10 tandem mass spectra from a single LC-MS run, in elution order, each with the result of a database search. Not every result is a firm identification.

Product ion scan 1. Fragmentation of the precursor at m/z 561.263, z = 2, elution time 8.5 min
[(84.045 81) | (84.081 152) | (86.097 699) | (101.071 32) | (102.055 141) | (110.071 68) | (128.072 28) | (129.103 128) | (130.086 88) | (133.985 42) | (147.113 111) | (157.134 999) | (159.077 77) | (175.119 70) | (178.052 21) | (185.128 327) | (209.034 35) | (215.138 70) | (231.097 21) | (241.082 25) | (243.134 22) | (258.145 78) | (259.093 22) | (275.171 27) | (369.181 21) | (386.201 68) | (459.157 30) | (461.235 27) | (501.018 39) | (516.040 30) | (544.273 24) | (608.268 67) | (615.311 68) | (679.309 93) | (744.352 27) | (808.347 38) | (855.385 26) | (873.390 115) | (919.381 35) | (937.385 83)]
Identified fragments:
a(2): 157.134
L/I immonium: 86.097
b(2): 185.128
K-NH3 immonium: 84.081
E immonium: 102.055
y(1)-H2O: 129.103
y(7)-CH4SO: 873.390
y(1): 147.113
y(5): 679.309
y(1)-NH3: 130.086
y(7): 937.385
E-H2O immonium: 84.045
y(2)-NH3: 258.145
internal-LE-CO: 215.138
y(5)-CH4SO: 615.311
y(4): 608.268
y(6): 808.347
y(7)-H2O: 919.381
Q immonium: 101.071
y(2): 275.171
y(6)-CH4SO: 744.352
y(3): 461.235
internal-EE-H2O: 241.082
y(4)-CH4SO: 544.273
internal-LE: 243.134
internal-EE: 259.093
internal-EE-CO: 231.097
Candidate peptides:
1. ALEEAM[Oxidation]E[Carbamidomethyl]QK, 75%
2. another sequence or form, 25%

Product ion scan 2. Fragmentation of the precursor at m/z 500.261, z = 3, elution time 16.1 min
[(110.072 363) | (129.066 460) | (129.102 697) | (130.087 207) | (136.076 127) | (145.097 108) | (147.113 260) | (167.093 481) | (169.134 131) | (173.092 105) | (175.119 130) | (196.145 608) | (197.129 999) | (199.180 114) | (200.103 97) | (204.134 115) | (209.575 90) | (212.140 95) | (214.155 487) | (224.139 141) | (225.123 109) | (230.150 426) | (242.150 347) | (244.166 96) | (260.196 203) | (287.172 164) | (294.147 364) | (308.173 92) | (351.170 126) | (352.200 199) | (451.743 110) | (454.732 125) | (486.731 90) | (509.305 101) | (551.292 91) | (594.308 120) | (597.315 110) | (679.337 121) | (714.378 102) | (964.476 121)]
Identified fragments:
y(1)-H2O: 129.102
a(2): 214.155
y(2)-CH4SO: 230.150
y(2): 294.147
H immonium: 110.072
b(2): 242.150
y(1): 147.113
y(1)-NH3: 130.087
b(6)-H2O²⁺: 352.200
b(2)-H2O: 224.139
y(8)-CH4SO²⁺: 454.732
b(11)-H2O²⁺: 594.308
b(8)-H2O²⁺: 451.743
b(2)-NH3: 225.123
y(7)-CH4SO: 714.378
b(5)-H2O: 509.305
y(8)²⁺: 486.731
Candidate peptides:
1. QIATLH[Carbamidomethyl]AQVADM[Oxidation]K, 30%
2. QIATLHAQVAD[Carbamidomethyl]M[Oxidation]K, 5%
3. another sequence or form, 65%

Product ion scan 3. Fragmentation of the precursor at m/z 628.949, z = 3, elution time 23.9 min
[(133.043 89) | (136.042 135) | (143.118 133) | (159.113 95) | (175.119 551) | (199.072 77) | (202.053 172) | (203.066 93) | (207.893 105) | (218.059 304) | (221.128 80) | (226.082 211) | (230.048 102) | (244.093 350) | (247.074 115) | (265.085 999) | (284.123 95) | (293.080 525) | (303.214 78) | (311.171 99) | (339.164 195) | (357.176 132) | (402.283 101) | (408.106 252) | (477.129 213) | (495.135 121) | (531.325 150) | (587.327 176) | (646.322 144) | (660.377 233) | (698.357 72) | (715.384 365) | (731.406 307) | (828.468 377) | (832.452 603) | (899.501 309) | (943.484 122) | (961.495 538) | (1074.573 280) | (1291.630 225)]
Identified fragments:
a(2): 265.085
y(7): 832.452
y(1): 175.119
y(8): 961.495
b(2): 293.080
y(6): 731.406
internal-GC[Carbamidomethyl]: 218.059
y(9): 1074.573
b(3): 408.106
y(11): 1291.630
b(4)-H2O: 477.129
y(4): 531.325
y(11)²⁺: 646.322
a(1): 136.042
y(8)-H2O: 943.484
b(4): 495.135
y(3): 402.283
internal-DS: 203.066
C(cam) immonium: 133.043
y(2): 303.214
Candidate peptides:
1. M[Dioxidation]EDSVGC[Carbamidomethyl]LETAEEVKR, 90%

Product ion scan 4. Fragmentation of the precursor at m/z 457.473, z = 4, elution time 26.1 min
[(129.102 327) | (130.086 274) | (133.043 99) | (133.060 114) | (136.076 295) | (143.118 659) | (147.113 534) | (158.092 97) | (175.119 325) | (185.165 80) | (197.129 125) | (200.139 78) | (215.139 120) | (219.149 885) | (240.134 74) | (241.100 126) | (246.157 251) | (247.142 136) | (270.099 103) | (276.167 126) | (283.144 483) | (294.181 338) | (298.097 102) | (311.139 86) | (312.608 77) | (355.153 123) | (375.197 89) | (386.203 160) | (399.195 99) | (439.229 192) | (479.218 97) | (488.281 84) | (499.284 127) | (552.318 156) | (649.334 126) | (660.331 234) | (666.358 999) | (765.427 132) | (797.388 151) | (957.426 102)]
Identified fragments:
y(1): 175.119
y(2): 246.157
y(5): 660.331
b(3): 386.203
y(6): 797.388
b(4): 499.284
y(7): 957.426
y(6)²⁺: 399.195
C(cam) immonium: 133.043
y(7)²⁺: 479.218
y(1)-NH3: 158.092
y(3): 375.197
y(4): 488.281
b(2)-NH3: 240.134
Candidate peptides:
1. KQELEEIC[Carbamidomethyl]HD[Carbamidomethyl]LEAR, 70%
2. another sequence or form, 30%

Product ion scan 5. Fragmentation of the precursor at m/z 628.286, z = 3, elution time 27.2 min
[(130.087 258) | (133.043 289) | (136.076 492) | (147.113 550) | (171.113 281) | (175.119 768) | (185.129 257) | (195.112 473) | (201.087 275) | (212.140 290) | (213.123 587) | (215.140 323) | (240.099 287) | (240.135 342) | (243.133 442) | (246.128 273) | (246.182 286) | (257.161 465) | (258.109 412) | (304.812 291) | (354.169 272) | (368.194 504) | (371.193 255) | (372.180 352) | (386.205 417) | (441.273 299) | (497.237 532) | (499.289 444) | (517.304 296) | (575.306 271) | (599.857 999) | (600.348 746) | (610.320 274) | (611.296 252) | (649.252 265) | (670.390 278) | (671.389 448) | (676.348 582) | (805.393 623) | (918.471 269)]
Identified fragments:
y(7): 805.393
y(6): 676.348
y(1): 147.113
C(cam) immonium: 133.043
y(2): 246.182
b(1): 171.113
y(5): 575.306
y(8): 918.471
b(5): 649.252
y(1)-NH3: 130.087
Candidate peptides:
1. [Acetyl]-KM[Oxidation]EDSVGC[Carbamidomethyl]LETAEEVK, 90%

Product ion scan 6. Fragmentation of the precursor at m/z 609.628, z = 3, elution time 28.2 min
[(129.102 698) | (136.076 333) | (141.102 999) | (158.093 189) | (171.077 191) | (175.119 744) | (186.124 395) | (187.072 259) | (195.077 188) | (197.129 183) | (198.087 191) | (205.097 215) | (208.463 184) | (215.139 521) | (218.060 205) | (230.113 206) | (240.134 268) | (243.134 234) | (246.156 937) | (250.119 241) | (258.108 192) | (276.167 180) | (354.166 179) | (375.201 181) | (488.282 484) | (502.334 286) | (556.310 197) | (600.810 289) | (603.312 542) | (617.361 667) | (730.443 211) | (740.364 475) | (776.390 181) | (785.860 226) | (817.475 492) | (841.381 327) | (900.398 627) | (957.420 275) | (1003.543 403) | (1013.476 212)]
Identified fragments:
y(2): 246.156
y(1): 175.119
y(7): 900.398
y(5): 603.312
y(4): 488.282
y(6): 740.364
y(13)-NH3²⁺: 841.381
b(2)-NH3: 240.134
y(12)²⁺: 785.860
y(8): 1013.476
b(4): 556.310
y(1)-NH3: 158.093
y(3): 375.201
Candidate peptides:
1. KQE[Carbamidomethyl]LEEIC[Carbamidomethyl]HDLEAR, 50%
2. KQELE[Carbamidomethyl]EIC[Carbamidomethyl]HDLEAR, 10%
3. KQELEE[Carbamidomethyl]IC[Carbamidomethyl]HDLEAR, 10%
4. another sequence or form, 30%

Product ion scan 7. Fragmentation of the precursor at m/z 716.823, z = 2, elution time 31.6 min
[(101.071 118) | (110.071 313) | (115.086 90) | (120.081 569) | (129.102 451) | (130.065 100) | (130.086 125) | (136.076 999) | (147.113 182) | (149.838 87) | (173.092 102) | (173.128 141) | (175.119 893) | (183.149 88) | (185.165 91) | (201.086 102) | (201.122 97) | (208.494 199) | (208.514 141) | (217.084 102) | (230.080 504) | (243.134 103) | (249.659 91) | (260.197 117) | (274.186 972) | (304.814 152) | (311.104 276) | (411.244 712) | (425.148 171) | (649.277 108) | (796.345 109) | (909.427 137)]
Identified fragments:
Y immonium: 136.076
y(2): 274.186
y(1): 175.119
y(3): 411.244
F immonium: 120.081
H immonium: 110.071
b(2): 311.104
b(3): 425.148
y(7): 909.427
y(6): 796.345
y(5): 649.277
Candidate peptides:
1. YM[Oxidation]NVLFSC[Trioxidation]HVR, 85%
2. another sequence or form, 15%

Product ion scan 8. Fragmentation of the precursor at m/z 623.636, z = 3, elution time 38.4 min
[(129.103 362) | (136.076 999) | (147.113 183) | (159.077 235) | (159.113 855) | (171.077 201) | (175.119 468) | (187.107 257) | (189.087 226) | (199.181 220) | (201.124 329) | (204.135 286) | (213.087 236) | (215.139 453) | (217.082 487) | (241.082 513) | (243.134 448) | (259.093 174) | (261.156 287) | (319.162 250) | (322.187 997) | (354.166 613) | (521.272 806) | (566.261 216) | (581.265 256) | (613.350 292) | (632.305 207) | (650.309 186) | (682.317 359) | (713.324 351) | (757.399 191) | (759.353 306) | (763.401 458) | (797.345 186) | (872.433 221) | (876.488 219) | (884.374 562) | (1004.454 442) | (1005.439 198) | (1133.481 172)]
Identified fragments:
y(2): 322.187
y(8): 884.374
b(2): 217.082
y(1): 175.119
y(6): 682.317
b(6): 759.353
y(5): 581.265
a(2): 189.087
b(7): 872.433
y(7): 797.345
Candidate peptides:
1. TDLEK[Carbamidomethyl]DIISDTSGDFR, 25%
2. TDLE[Carbamidomethyl]KDIISDTSGDFR, 20%
3. TDLEKD[Carbamidomethyl]IISDTSGDFR, 20%
4. [Carbamidomethyl]-TDLEKDIISDTSGDFR, 10%
5. another sequence or form, 25%

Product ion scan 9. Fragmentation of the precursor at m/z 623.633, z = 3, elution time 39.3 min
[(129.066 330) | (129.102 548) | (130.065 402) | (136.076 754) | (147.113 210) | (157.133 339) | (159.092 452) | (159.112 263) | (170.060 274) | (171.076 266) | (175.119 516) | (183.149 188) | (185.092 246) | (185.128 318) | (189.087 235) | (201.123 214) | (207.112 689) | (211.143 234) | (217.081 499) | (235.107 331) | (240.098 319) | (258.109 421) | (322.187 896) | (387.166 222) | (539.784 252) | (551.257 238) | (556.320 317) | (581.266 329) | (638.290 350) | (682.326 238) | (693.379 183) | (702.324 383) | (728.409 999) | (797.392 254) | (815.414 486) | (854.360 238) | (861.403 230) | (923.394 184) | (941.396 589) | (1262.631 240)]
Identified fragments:
y(2): 322.187
y(8): 941.396
y(1): 175.119
b(2): 217.081
b(7): 815.414
b(6): 702.324
y(5): 638.290
y(4): 551.257
y(7): 854.360
a(2): 189.087
Candidate peptides:
1. TDLEKDIISDTSGD[Carbamidomethyl]FR, 55%
2. TDLEKDIISD[Carbamidomethyl]TSGDFR, 20%
3. another sequence or form, 25%

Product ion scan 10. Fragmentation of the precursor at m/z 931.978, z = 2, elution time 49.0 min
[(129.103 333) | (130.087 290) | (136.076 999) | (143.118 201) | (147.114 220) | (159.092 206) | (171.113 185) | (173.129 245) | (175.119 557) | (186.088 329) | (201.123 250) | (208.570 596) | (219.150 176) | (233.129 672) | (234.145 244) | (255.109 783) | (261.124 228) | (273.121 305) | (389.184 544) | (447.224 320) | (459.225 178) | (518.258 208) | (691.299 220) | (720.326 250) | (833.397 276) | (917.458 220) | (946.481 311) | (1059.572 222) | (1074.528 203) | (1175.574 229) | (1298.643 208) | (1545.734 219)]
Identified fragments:
y(1)-H2O: 129.103
b(3): 447.224
y(8): 946.481
y(1)-NH3: 130.087
y(7): 833.397
y(6): 720.326
y(2): 234.145
y(9): 1059.572
b(5): 691.299
b(7): 917.458
y(1): 147.114
y(13): 1545.734
a(1): 143.118
b(1): 171.113
y(4)-NH3: 459.225
Candidate peptides:
1. [Acetyl]-KFEEDLLLLEDQNSK, 85%
2. another sequence or form, 15%

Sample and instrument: Material from Homo sapiens was analysed. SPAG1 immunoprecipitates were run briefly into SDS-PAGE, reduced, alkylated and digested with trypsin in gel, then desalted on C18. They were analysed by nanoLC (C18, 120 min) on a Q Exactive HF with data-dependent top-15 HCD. Digestion enzyme: trypsin. Fragment spectra were generated by HCD and measured on Q Exactive HF.